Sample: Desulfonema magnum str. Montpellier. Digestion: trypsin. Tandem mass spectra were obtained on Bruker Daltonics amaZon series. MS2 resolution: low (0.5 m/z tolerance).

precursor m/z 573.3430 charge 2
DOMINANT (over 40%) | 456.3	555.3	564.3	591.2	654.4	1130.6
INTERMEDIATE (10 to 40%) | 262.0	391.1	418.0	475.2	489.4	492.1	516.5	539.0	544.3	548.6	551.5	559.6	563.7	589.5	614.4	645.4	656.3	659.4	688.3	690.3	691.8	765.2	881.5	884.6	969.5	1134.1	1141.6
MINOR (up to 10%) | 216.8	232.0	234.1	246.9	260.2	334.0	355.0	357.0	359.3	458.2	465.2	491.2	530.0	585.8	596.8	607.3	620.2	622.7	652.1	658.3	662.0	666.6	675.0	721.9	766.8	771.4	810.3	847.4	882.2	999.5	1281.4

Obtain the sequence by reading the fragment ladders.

Precursor at m/z 573.3430 and 2+, hence neutral mass 1144.671 Da.

y ladder from the C-terminus, baseline water + proton = 19.018:
y2 260.2: +241.2 = maybe K/Q + L/I; order not shown
y3 359.3: +99.1 = V
y4 456.3: +97.0 = P
y5 555.3: +99.0 = V
y6 654.4: +99.1 = V
y8 884.6: +230.2 = maybe D + D, or E + T, or M + V; order not shown
The whole peptide (MH+) lies 261.1 above the last y ion, matching maybe F + N, or M(+15.99) + N; order not shown

We read the b series from the N-terminus, starting from a proton (1.007):
b2 262.0: +261.0 = maybe F + N, or M(+15.99) + N; order not shown
b3 391.1: +129.1 = E
b4 492.1: +101.0 = T
b5 591.2: +99.1 = V
b6 690.3: +99.1 = V
b? 999.5: +309.2 = residues not identified by this step
MH+ - H2O - last b ion: 128.2 = K/Q

Given the precursor mass, the b ion at 999.5 and the y ion at 260.2 break bonds that are 113.0 apart: L/I

What the steps support is [261.0]ETVVPVL(K/Q); they leave the rest open. Each L may be isoleucine.

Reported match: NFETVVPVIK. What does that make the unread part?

261.0 Da is NF, whose residues add up to 261.111.
The whole peptide comes to 1144.649 Da, against 1144.671 measured.

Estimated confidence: almost certain, 99%
What each peak is:
260.2 y2
359.3 y3
456.3 y4
555.3 y5
654.4 y6
884.6 y8
516.5 y9(2+)
262.0 b2
391.1 b3
492.1 b4
591.2 b5
690.3 b6
999.5 b9
475.2 b4-NH3
234.1 a2
564.3 precursor-H2O(2+)